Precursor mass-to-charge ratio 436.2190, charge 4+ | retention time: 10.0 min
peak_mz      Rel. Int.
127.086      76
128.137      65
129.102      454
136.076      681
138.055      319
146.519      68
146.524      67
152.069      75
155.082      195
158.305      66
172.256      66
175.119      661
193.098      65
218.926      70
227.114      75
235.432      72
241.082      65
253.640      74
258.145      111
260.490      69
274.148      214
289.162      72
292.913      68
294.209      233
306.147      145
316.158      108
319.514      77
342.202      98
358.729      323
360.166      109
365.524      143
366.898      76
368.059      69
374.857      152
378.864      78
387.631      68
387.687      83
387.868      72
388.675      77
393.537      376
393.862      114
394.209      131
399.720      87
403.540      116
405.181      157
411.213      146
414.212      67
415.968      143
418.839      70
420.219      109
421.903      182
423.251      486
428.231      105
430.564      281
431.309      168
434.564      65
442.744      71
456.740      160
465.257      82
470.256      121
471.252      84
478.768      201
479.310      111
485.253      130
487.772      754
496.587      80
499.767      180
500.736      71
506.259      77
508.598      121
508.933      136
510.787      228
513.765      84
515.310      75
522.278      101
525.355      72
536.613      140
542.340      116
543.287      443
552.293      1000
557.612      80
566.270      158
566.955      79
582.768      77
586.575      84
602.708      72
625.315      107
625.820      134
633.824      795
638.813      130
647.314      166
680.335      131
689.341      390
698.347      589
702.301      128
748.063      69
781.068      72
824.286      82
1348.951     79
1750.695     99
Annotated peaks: Imm-Y = 136.076; b2-CH4SO = 155.082; y1 = 175.119; internal KE = 258.145; y4 2+ = 294.209; y5 2+ = 358.729; internal M(+15.99)KE = 405.181; precursor-CH4SO 4+ = 420.219; y6 2+ = 423.251; y3 = 431.309; y7-H2O 2+ = 478.768; y7 2+ = 487.772; y11 3+ = 508.598; y11 3+ M+1 = 508.933; internal ERKK = 542.340; y8-H2O 2+ = 543.287; y8 2+ = 552.293; y12 3+ = 557.612; y9-NH3 2+ = 625.315; y9-NH3 2+ M+1 = 625.820; y9 2+ = 633.824; y10-H2O 2+ = 689.341; y10 2+ = 698.347
Leading candidate: AM(+15.99)KEYEEEERKKR 99%
Modified residues: oxidation on M2
Precursor error: +0.2 ppm
Share of listed intensity explained: 48%
Species: Homo sapiens
Measured neutral mass: 1740.847 Da
Residues the ladder does not order: none

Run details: The sample material stems from Homo sapiens. Sample conditions: clinical group: histologically normal; time: fetal; material: ovary; extract: basic reversed-phase peptide fractionation; method: basic reversed-phase fractionation, LTQ Orbitrap Elite; fraction: 05. Enzymatic digestion was performed using trypsin. For these spectra the fragmentation method was HCD.